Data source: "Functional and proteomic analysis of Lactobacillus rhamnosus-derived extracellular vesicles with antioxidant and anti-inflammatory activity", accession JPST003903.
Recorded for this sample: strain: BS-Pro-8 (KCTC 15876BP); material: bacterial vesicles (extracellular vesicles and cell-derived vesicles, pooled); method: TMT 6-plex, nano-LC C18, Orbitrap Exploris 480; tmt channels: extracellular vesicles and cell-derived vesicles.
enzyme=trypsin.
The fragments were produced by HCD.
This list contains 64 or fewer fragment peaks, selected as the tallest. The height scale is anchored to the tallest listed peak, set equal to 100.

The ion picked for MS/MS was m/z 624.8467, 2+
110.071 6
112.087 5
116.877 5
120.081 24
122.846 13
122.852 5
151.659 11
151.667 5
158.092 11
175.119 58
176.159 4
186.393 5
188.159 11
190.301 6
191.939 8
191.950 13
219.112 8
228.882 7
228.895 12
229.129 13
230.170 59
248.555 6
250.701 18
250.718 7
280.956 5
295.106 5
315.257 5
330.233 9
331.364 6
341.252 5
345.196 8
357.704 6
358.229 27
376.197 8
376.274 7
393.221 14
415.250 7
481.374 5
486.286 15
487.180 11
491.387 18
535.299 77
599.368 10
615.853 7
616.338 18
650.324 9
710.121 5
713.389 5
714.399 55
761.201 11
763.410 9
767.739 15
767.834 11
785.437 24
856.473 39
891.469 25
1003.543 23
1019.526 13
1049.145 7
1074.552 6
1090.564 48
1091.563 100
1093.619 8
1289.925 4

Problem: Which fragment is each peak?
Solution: 175.119 [y1 +R], 393.221 [y3 +FA], 535.299 [y5 +AA], 650.324 [y6 +D], 763.410 [y7 +L], 891.469 [y9 +GA], 358.229 [b1 +(tmt)-Q], 415.250 [b2 +G], 486.286 [b3 +A], 599.368 [b4 +L], 714.399 [b5 +D], 785.437 [b6 +A], 856.473 [b7 +A], 1003.543 [b8 +F], 158.092 [y1-NH3], 229.129 [y2-NH3], 376.197 [y3-NH3], 330.233 [a1], 616.338 [precursor-NH3 2+], 219.112 [int AF], 112.087 [Imm-R-NH3], 120.081 [Imm-F], 230.170 [whole tag]

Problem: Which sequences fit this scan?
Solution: (tmt)-QGALDAAFAR 0.99

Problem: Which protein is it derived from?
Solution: FAD:protein FMN transferase (H0N82_12730, A0A7Z9B9R0), residues 57 to 66; the same sequence is also encoded elsewhere (other genes: 2).

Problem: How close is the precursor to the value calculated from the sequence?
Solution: Theory gives m/z 624.8485; the error is then -2.9 ppm.